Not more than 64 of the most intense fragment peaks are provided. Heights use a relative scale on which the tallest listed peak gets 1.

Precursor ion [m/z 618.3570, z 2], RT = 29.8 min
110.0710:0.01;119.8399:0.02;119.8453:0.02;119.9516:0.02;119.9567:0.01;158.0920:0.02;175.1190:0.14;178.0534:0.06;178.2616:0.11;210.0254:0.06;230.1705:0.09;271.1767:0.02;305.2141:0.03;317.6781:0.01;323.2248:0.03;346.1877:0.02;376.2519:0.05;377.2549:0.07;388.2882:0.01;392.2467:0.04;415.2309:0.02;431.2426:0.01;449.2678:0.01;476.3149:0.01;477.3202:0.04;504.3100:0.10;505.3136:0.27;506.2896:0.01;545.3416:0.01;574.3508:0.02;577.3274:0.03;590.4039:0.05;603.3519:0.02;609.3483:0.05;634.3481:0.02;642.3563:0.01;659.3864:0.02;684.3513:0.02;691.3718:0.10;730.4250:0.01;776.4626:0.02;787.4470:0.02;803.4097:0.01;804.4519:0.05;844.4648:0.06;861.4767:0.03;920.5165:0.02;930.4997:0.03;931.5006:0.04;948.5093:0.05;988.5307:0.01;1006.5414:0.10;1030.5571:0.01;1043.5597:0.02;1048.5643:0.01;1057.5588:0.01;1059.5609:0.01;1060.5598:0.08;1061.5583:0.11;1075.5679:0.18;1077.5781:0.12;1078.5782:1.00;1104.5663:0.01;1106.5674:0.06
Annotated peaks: 175.12: y1 +R | 545.34: y5 | 659.39: y7 +GG | 730.43: y8 +A | 787.45: y9 +G | 844.46: y10 +G | 392.25: b1 +[TMTpro]-S | 449.27: b2 +G | 506.29: b3 +G | 577.33: b4 +A | 634.35: b5 +G | 691.37: b6 +G | 804.45: b7 +L | 861.48: b8 +G | 948.51: b9 +S | 158.09: y1-NH3 | 271.18: y2-NH3 | 415.23: y4-NH3 | 642.36: y7-NH3 | 930.50: b9-H2O | 776.46: a7 | 920.52: a9 | 609.35: prec-H2O²⁺ | 305.21: intact tag
Peptide candidates:
1. [TMTpro]-SGGAGGLGSLR: 99%
Chemical formula: C45[13C]7H91N15[15N]2O17
Monoisotopic mass: 1234.6954 Da
Error: +3.2 ppm
Intensity explained: 22%
Organism: Mus musculus
Measured neutral mass: 1234.699 Da
Order taken from the database: none

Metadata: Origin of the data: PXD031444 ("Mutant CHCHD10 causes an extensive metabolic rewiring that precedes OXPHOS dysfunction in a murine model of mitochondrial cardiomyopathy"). Material from Mus musculus was analysed. Recorded for this sample: material: heart. Protease used: trypsin. The fragmentation method was HCD, and the measurements were made on Orbitrap Fusion Lumos.